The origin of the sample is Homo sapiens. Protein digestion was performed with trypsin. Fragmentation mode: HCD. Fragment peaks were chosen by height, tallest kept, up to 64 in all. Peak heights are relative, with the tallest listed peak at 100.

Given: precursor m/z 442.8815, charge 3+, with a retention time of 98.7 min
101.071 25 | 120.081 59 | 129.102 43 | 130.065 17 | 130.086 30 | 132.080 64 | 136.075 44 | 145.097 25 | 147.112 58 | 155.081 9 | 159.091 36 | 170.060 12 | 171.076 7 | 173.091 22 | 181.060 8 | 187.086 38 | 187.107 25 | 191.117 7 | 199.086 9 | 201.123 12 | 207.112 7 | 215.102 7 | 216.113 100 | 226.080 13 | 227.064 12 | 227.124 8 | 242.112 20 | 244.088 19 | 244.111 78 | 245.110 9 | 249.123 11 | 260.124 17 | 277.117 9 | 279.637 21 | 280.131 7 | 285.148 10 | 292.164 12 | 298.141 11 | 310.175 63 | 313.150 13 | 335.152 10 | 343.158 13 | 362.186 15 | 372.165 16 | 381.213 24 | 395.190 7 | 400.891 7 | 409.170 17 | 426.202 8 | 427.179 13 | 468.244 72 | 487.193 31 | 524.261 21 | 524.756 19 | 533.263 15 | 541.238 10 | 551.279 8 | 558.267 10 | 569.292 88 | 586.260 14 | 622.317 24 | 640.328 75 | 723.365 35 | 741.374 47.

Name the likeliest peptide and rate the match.
GWQDVTATSAYK
ID confidence: 99%

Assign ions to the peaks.
147.11 y1 | 310.18 y2 | 381.21 y3 | 468.24 y4 | 569.29 y5 | 285.15 y5++ | 640.33 y6 | 741.37 y7 | 372.17 b3 | 487.19 b4 | 586.26 b5 | 129.10 y1-H2O | 130.09 y1-NH3 | 292.16 y2-H2O | 551.28 y5-H2O | 622.32 y6-H2O | 723.37 y7-H2O | 362.19 y7-H2O++ | 533.26 y10-H2O++ | 216.11 a2 | 558.27 a5 | 145.10 internal TA-CO | 155.08 internal TA-H2O | 173.09 internal TA | 187.11 internal DV-CO | 201.12 internal VT | 215.10 internal DV | 242.11 internal ATS-H2O | 260.12 internal ATS | 343.16 internal QDV | 101.07 imm Q | 136.08 imm Y | 159.09 imm W

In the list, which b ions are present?
b3, b4 and b5.

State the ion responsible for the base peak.
The ion a2 gives the peak at m/z 216.113; it corresponds to the first 2 residues (GW), charge 1+, minus CO.

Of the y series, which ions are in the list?
y1, y2, y3, y4, y5, y6 and y7.